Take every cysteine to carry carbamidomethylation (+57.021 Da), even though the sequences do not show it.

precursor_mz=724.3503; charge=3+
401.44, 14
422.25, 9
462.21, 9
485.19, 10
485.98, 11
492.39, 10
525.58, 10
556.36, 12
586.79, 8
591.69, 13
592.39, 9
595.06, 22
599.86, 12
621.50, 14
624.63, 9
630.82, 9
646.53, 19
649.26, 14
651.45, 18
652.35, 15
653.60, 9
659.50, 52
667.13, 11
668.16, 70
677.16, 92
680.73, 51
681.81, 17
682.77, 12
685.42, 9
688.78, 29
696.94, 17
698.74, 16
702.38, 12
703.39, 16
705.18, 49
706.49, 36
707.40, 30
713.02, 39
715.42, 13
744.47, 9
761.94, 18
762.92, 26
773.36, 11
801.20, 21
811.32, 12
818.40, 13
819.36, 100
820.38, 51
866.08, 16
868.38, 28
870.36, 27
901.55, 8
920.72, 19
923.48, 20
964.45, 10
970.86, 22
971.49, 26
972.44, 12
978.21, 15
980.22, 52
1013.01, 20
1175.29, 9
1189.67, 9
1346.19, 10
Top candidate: VIIDLHGAPGSQ(+0.98)NGYDNSGQK 0.60 or VIIDLHGAPGSQN(+0.98)GYDNSGQK 0.35
The fragments leave the site open.
From protein: Glycoside hydrolase family 5 protein (M408DRAFT_327240, A0A0C2XSA6); Residues: 161-181; Observed mass: 2170.029 Da
What each peak is for the leading candidate: y10++ (556.36), y11++ (599.86), y13++ (677.16), b14++ (680.73), y7 (811.32), b8 (819.36), b8 M+1 (820.38), y17++ (866.08), y8 (868.38), b18++ (920.72), y18++ (923.48), y9-H2O (964.45), y19++ (980.22), b20++ (1013.01), b12 (1189.67)

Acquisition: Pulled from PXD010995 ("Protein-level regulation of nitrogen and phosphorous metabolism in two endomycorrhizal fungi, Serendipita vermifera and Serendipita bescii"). The sample was prepared from Serendipita vermifera MAFF 305830. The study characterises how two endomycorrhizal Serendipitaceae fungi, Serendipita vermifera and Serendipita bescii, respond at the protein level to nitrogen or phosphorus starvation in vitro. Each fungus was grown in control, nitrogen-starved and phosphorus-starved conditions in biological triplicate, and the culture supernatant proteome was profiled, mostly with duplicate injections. The proteins had been digested by trypsin. Fragment tolerance: 0.5 m/z.